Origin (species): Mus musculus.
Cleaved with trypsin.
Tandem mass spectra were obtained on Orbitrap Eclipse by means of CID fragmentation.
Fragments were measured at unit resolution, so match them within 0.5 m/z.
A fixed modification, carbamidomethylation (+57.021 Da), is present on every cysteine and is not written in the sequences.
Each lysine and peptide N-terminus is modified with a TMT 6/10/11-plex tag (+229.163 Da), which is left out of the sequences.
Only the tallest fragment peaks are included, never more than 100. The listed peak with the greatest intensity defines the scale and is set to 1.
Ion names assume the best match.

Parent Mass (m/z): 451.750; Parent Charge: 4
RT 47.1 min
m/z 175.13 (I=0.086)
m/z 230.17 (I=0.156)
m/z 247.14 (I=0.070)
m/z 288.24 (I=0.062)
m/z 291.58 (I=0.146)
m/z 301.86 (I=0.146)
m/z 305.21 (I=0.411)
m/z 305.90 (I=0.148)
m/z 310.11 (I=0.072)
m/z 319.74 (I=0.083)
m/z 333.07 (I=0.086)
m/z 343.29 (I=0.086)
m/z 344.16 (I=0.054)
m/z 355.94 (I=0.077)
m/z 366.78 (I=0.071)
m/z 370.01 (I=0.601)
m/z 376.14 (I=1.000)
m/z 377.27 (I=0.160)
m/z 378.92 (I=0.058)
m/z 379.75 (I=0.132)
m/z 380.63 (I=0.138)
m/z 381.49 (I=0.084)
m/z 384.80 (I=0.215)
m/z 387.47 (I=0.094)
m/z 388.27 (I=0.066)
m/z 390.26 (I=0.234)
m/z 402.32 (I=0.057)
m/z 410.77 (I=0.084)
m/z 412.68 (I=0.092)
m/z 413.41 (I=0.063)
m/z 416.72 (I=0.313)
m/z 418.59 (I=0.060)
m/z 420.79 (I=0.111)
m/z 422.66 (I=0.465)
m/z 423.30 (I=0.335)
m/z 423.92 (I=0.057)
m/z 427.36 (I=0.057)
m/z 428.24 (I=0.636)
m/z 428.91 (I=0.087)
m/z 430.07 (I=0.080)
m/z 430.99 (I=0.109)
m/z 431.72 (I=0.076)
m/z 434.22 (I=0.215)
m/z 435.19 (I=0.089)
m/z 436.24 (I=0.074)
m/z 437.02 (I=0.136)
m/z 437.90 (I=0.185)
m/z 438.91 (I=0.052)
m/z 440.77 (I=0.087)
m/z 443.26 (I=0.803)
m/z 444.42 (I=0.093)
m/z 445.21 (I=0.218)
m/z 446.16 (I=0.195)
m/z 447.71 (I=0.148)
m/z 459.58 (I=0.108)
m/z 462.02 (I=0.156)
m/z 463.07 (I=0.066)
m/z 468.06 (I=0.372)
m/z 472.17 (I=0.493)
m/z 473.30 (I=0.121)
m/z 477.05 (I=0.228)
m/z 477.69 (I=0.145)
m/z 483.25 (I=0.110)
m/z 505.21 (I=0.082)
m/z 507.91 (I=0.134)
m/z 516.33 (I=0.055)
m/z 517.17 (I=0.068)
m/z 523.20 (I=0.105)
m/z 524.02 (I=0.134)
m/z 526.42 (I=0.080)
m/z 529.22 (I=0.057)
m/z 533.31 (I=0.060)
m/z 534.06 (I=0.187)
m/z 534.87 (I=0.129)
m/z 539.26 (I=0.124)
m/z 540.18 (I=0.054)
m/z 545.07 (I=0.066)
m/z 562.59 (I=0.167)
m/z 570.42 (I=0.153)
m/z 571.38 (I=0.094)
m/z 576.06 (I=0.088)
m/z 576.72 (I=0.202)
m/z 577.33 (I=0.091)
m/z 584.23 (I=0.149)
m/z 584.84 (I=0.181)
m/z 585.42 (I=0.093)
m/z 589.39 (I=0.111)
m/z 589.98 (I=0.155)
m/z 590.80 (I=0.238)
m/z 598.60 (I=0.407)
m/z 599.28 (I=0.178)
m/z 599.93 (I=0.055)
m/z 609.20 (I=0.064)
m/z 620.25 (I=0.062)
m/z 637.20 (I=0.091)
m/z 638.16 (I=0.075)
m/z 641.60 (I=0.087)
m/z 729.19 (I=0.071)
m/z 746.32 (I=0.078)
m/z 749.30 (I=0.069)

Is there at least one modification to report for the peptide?
Yes, the following: oxidation on H7.

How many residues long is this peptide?
Peptide length = 10 residues.

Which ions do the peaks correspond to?
376.14 -> y1, 428.24 -> b8³⁺, 370.01 -> b4²⁺, 472.17 -> b2, 305.21 -> b3²⁺, 598.60 -> y7²⁺, 534.06 -> y6²⁺, 377.27 -> y1 13C, 507.91 -> b6²⁺, 473.30 -> b2 13C, 523.20 -> y2, 637.20 -> y3, 641.60 -> b8²⁺, 343.29 -> b1

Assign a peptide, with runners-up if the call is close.
LEHEYIH[Oxidation]NFK (0.85)

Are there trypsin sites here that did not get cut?
No, none.

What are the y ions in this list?
y1, y2, y3, y6 and y7.

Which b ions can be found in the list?
b1, b2, b3, b4, b6 and b8.